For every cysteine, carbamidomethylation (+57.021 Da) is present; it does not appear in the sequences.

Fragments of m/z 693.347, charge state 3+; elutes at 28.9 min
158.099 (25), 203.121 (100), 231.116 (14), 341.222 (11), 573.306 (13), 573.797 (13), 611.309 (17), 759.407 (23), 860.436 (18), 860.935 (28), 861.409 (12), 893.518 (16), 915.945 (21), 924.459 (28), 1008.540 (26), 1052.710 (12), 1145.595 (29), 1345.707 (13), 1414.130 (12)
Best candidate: MVQSDTASIHDVTVQYRK 90%
Formula: C88H144N26O30S
Theoretical neutral mass: 2077.0262 Da
Bond coverage: 7 of 17
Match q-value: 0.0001
Measured neutral mass: 2077.019 Da
Order not fixed by the main ion series: M1-V2, S4-D5, T6-A7, S8-I9, V12-K18
Interpreted peaks:
* 893.518 = y7
* 1008.540 = y8
* 1145.595 = y9
* 573.306 = y9(2+)
* 1345.707 = y11
* 759.407 = y13(2+)
* 860.436 = y15(2+)
* 924.459 = y16(2+)
* 231.116 = b2
* 915.945 = y16-NH3(2+)
* 203.121 = a2
* 860.935 = y15(2+) M+1

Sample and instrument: Sample organism: Aspergillus brasiliensis CBS 101740. Sample details: strain: CBS 101740; material: conidia; treatment: untreated control; dose: 0 J/cm2. Enzyme used for proteolysis: trypsin. Acquired on Q Exactive HF.